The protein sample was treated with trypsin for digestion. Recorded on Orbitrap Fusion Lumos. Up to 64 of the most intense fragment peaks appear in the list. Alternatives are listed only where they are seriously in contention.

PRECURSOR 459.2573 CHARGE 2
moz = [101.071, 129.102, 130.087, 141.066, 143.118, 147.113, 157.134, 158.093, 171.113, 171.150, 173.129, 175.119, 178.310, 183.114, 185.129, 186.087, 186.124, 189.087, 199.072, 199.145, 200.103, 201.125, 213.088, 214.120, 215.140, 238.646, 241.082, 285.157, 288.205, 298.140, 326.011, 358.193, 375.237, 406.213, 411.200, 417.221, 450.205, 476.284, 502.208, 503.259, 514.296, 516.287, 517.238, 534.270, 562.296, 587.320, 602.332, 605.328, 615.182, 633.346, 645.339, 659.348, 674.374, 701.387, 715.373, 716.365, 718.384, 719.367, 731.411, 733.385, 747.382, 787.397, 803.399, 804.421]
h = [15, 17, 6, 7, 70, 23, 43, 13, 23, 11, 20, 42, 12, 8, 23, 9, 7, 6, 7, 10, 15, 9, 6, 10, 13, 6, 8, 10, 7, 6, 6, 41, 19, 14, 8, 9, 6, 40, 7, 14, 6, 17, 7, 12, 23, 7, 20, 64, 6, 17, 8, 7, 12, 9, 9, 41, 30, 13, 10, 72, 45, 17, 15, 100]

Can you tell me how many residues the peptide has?
8 residues long.

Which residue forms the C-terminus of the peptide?
Arginine, symbol R.

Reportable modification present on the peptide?
No, none.

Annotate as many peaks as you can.
y1 = 175.119, y2 = 288.205, y3 = 375.237, y4 = 476.284, y4^2 = 238.646, y5 = 605.328, y6 = 733.385, y7 = 804.421, b2 = 185.129, y1-NH3 = 158.093, y5-H2O = 587.320, y6-H2O = 715.373, y6-NH3 = 716.365, y6-H2O^2 = 358.193, y7-NH3 = 787.397, a2 = 157.134, int. SL-CO = 173.129, int. SL-H2O = 183.114, int. TS = 189.087, int. AQ = 200.103, int. SL = 201.125, imm Q = 101.071

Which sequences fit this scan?
IAQETSLR - 0.99